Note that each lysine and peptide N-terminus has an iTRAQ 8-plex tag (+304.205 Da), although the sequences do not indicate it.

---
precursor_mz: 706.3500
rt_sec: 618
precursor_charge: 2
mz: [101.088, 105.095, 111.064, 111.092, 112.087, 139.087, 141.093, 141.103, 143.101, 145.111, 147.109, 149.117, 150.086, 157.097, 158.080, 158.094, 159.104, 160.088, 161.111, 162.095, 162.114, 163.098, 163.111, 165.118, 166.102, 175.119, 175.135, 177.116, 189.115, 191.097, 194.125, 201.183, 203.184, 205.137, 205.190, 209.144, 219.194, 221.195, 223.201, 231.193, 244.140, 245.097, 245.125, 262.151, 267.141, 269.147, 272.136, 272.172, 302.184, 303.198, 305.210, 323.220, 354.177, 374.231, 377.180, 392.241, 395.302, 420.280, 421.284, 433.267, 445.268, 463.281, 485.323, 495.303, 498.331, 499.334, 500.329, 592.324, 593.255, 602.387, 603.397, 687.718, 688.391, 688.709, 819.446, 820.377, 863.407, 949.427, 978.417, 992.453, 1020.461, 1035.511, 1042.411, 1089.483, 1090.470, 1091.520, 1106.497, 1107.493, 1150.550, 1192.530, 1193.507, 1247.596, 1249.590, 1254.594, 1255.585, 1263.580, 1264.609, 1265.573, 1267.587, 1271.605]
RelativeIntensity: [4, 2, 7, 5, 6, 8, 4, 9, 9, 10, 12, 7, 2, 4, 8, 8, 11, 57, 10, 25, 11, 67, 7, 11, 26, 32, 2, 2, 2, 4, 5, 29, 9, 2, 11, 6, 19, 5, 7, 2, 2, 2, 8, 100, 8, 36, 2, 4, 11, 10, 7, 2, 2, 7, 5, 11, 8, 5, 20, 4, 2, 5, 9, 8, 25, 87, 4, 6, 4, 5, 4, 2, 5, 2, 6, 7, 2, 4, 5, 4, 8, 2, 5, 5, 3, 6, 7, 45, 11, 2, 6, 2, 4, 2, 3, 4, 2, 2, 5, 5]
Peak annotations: {"112.09": "immonium R-NH3", "158.09": "y1-NH3", "175.12": "y1", "244.14": "y2-H2O", "245.13": "y2-NH3", "262.15": "y2", "305.21": "cleaved tag", "377.18": "y3", "392.24": "b1", "445.27": "b2-H2O", "463.28": "b2", "592.32": "b3", "593.26": "y5", "819.45": "b5", "820.38": "y7", "949.43": "y8", "1020.46": "y9", "1035.51": "b7", "1150.55": "b8"}
ID: SAENISEDSR
Match confidence: firm, 99%
Monoisotopic mass: 1410.6894 Da
Precursor mass error: -2.8 ppm
Intensity explained: 22%
Measured neutral mass: 1410.685 Da
Residues the ladder does not order: N4-I5, S6-E7

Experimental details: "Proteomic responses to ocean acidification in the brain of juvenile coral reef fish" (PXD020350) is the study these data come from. Derived from Acanthochromis polyacanthus. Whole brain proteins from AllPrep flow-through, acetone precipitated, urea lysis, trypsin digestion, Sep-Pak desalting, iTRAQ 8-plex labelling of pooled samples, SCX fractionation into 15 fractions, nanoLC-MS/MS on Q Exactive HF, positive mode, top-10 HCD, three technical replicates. Protease: trypsin. The data come from Q Exactive HF.